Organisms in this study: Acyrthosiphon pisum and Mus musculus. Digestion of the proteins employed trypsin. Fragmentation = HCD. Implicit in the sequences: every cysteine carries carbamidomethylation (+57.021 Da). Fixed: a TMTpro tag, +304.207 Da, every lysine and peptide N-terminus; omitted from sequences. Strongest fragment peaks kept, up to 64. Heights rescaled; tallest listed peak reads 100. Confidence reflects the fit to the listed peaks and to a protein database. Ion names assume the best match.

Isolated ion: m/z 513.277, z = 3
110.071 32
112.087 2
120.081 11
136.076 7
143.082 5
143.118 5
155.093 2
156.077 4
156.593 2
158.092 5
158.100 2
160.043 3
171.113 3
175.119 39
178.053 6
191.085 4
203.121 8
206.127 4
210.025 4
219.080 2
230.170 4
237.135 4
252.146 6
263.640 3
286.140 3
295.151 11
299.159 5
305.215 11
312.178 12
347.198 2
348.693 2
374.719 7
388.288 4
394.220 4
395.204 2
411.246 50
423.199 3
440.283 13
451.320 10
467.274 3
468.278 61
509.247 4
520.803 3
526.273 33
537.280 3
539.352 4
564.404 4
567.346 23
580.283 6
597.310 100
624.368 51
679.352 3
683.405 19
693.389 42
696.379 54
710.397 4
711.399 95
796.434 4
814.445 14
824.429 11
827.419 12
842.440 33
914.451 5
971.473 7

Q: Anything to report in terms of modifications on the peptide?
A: No, there is none to report.

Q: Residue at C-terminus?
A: Arginine (R)

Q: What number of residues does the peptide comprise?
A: Its length is 11 residues.

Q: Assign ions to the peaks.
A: y1 +R 175.12, y2 +H 312.18, y2^2 156.59, y3 +V 411.25, y3^2 206.13, y4 +D 526.27, y4^2 263.64, y5 +A 597.31, y5^2 299.16, y6 +V 696.38, y6^2 348.69, y7 +M 827.42, y8 +S 914.45, y9 +G 971.47, b1 +Y 468.28, b2 +V 567.35, b3 +G 624.37, b4 +S 711.40, b5 +M 842.44, y1-NH3 158.09, y2-NH3 295.15, y3-NH3 394.22, y4-NH3 509.25, y5-NH3 580.28, y6-NH3 679.35, b4-H2O 693.39, b5-H2O 824.43, a1 440.28, a2 539.35, a4 683.41, a5 814.45, internal-VA-CO 143.12, internal-VA 171.11, internal-SM-CO 191.09, internal-SM 219.08, internal-VH 237.14, internal-VAD 286.14, internal-ADVH 423.20, immonium H 110.07, immonium R-NH3 112.09, immonium Y 136.08, intact tag 305.22

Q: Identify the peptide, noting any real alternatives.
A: YVGSMVADVHR, confident

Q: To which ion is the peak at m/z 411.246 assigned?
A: m/z 411.246 is assigned as y3, that is, the last 3 residues (VHR), charge 1+.

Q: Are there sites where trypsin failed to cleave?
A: Missed sites: 0.